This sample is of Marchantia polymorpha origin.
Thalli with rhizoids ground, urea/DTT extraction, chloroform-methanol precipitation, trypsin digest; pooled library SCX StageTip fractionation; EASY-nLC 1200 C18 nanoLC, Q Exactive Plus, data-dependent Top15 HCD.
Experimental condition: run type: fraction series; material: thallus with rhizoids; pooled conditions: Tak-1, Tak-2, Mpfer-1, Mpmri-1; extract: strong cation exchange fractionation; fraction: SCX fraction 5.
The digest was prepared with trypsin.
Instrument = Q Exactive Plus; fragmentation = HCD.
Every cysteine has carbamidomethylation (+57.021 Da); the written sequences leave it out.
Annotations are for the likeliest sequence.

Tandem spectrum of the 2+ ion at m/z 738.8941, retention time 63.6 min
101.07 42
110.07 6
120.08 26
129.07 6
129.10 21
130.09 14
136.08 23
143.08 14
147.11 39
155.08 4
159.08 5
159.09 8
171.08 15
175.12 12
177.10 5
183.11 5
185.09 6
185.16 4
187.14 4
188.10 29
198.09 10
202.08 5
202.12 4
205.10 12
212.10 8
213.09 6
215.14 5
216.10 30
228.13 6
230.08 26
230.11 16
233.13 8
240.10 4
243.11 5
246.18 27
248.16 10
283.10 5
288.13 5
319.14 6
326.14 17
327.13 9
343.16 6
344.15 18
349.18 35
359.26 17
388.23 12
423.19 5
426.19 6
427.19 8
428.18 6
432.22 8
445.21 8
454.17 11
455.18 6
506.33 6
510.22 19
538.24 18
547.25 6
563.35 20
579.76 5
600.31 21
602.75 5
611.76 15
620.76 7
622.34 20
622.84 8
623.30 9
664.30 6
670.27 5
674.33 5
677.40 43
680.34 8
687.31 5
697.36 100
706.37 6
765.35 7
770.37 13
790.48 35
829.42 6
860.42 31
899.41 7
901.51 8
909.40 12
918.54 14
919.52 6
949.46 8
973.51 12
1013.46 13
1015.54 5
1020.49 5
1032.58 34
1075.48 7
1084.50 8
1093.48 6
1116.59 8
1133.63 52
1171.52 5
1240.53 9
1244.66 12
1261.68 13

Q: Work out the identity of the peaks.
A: 147.11 is y1+ +K | 246.18 is y2+ +V | 359.26 is y3+ +I | 506.33 is y4+ +F | 563.35 is y5+ +G | 677.40 is y6+ +N | 790.48 is y7+ +I | 918.54 is y8+ +Q | 1032.58 is y9+ +N | 1133.63 is y10+ +T | 1261.68 is y11+ +Q | 216.10 is b2+ +NT | 344.15 is b3+ +Q | 687.31 is b6+ +TNQ | 129.10 is y1-H2O+ | 130.09 is y1-NH3+ | 901.51 is y8-NH3+ | 1244.66 is y11-NH3+ | 622.34 is y11-H2O++ | 622.84 is y11-NH3++ | 198.09 is b2-H2O+ | 326.14 is b3-H2O+ | 327.13 is b3-NH3+ | 427.19 is b4-H2O+ | 428.18 is b4-NH3+ | 670.27 is b6-NH3+ | 188.10 is a2+ | 177.10 is int(GF-CO) | 202.12 is int(TQ-CO) | 205.10 is int(GF) | 212.10 is int(TQ-H2O) | 228.13 is int(IN) | 230.11 is int(TQ) | 243.11 is int(NQ) | 319.14 is int(NGF) | 432.22 is int(INGF) | 101.07 is imm(Q) | 120.08 is imm(F)

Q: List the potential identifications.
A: NTQTNQINGFIVK
Match confidence: near certain, 99%

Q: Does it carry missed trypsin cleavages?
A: Count: 0.

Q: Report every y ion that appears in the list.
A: y1, y2, y3, y4, y5, y6, y7, y8, y9, y10 and y11.

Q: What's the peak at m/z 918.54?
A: m/z 918.54 represents y8+, namely the last 8 residues (QINGFIVK), charge 1+.